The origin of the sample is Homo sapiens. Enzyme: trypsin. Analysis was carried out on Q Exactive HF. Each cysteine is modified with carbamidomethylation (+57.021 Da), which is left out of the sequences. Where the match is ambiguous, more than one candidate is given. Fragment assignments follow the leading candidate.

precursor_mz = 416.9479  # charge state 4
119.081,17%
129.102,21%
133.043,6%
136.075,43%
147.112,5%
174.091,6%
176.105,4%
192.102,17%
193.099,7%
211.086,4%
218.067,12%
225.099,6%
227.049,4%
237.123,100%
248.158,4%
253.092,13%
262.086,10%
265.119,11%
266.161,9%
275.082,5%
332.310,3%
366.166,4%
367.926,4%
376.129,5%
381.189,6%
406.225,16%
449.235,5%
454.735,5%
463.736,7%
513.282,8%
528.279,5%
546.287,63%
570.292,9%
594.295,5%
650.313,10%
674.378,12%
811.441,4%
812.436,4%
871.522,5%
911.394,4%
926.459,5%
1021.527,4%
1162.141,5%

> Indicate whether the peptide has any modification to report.
None.

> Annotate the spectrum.
y1-H2O 129.102 | imm C(cam) 133.043 | imm Y 136.075 | y1 147.112 | int(DH-CO) 225.099 | a2 237.123 | y2 248.158 | int(DH) 253.092 | int(TC) 262.086 | b2 265.119 | int(HK) 266.161 | int(CN) 275.082 | b3 366.166 | int(TCN) 376.129 | int(DHK) 381.189 | y7^2+ 406.225 | y4 449.235 | y8-H2O^2+ 454.735 | y8^2+ 463.736 | y9^2+ 513.282 | y5-H2O 528.279 | y5 546.287 | y10^2+ 570.292 | y11^2+ 650.313 | y6 674.378 | y7 811.441 | y8 926.459

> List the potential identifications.
* TYTCNVDHKPSNTK (almost certain, 99%)

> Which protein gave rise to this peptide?
Immunoglobulin heavy constant gamma 2 (IGHG2, P01859), residues 80 to 93; number of other genes with the same peptide: 1.

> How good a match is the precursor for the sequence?
Taking 416.9479 as the calculated m/z, the error equals 0.0 ppm.